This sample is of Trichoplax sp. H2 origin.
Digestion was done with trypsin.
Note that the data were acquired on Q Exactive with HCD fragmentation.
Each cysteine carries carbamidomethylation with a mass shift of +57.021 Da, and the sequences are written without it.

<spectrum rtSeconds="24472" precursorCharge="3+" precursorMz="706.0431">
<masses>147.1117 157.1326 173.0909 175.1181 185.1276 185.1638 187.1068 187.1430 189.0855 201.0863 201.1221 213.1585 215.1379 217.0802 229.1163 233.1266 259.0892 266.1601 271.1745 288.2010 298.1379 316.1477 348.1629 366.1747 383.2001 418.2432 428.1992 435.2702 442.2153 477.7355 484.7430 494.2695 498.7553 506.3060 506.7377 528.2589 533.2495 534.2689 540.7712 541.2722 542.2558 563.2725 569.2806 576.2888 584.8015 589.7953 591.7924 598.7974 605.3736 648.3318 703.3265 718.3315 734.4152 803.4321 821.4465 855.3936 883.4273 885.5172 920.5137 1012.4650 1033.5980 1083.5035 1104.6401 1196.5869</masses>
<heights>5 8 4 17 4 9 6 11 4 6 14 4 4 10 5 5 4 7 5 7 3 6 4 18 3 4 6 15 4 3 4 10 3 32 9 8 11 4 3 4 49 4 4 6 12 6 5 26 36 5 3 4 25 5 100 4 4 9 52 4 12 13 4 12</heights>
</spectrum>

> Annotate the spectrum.
- 175.1181: y1
- 288.2010: y2
- 435.2702: y3
- 506.3060: y4
- 605.3736: y5
- 734.4152: y6
- 821.4465: y7
- 920.5137: y8
- 1033.5980: y9
- 1104.6401: y10
- 229.1163: b2
- 366.1747: b3
- 494.2695: b4
- 883.4273: b7
- 442.2153: b7^2
- 1012.4650: b8
- 506.7377: b8^2
- 1083.5035: b9
- 542.2558: b9^2
- 1196.5869: b10
- 598.7974: b10^2
- 648.3318: b11^2
- 271.1745: y2-NH3
- 418.2432: y3-NH3
- 803.4321: y7-H2O
- 348.1629: b3-H2O
- 533.2495: b9-H2O^2
- 589.7953: b10-H2O^2
- 201.1221: a2
- 157.1326: internal AL-CO
- 173.0909: internal EA-CO
- 185.1276: internal AL
- 185.1638: internal LV-CO
- 187.1068: internal VS
- 189.0855: internal SE-CO
- 201.0863: internal EA
- 213.1585: internal LV
- 217.0802: internal SE
- 259.0892: internal EE
- 266.1601: internal HK
- 298.1379: internal VSE-H2O
- 316.1477: internal VSE
- 703.3265: internal PYEEAL

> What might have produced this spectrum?
DLHKPYEEALVSEVAFLR
Certainty: 99%

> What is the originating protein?
Aldehyde dehydrogenase (TRIADDRAFT_59449, B3S5R6, Trichoplax adhaerens), residues 83 to 100.

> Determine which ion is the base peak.
The annotation at m/z 821.4465 is y7, which stands for the last 7 residues (SEVAFLR), charge 1+.

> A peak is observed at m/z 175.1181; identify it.
The ion y1 gives the peak at m/z 175.1181; it corresponds to the last residue (R), charge 1+.